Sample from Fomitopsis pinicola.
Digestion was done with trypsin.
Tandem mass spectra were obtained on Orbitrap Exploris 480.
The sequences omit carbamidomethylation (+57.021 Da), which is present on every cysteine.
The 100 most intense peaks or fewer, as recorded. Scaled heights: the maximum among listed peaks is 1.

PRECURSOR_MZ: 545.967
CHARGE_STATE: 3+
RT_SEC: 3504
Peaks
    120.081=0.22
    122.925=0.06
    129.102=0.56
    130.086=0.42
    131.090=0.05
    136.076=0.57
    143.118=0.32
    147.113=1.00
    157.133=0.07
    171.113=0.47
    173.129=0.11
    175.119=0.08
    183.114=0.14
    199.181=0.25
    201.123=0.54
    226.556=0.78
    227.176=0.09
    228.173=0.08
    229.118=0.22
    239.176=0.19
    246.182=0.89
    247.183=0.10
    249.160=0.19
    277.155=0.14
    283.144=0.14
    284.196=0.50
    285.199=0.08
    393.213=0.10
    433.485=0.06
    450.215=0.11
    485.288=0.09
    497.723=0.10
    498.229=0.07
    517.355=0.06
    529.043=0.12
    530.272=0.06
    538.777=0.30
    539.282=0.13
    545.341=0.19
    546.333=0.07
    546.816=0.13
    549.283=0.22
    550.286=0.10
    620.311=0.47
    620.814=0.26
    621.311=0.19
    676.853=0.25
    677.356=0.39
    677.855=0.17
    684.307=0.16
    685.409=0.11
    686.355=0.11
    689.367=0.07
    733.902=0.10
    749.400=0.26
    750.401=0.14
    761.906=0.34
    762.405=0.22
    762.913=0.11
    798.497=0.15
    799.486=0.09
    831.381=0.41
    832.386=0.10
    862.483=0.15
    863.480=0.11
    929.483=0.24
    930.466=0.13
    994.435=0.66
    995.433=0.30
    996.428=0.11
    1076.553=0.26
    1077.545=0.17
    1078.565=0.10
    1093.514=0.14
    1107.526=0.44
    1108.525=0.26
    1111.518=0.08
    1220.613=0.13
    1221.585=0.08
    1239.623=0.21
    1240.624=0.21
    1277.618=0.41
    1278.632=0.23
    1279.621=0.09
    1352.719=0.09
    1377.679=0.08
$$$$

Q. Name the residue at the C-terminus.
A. Lysine, K.

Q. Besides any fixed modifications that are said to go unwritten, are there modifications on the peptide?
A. No, none to report.

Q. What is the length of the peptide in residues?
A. Length: 14 residues.

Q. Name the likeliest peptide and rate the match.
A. LGLLYFSRPNNDVK
Probability correct: 99%

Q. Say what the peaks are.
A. y1 147.113, y2 246.182, y6 686.355, y8 929.483, y9 1076.553, y9^2 538.777, y10 1239.623, y10^2 620.311, y11^2 676.853, y13^2 761.906, b2 171.113, b3 284.196, y1-18 129.102, y1-17 130.086, y2-18 228.173, y9-17^2 530.272, a2 143.118, internal LL-28 199.181, internal LL 227.176, internal LY-28 249.160, internal LY 277.155, immonium F 120.081, immonium Y 136.076, y1-17 13C 131.090, y2 13C 247.183, b3 13C 285.199, y9^2 13C 539.282, y10^2 13C 620.814, y10^2 13C2 621.311, y11^2 13C 677.356, y11^2 13C2 677.855, y13^2 13C 762.405, y13^2 13C2 762.913, y10 13C 1240.624
Apparently also in the isolation window: EVLSIVM[Oxidation]QR/2 at m/z 545.80, with y1 175.119, b2 229.118, y3 450.215, y4 549.283, y6 749.400, y7 862.483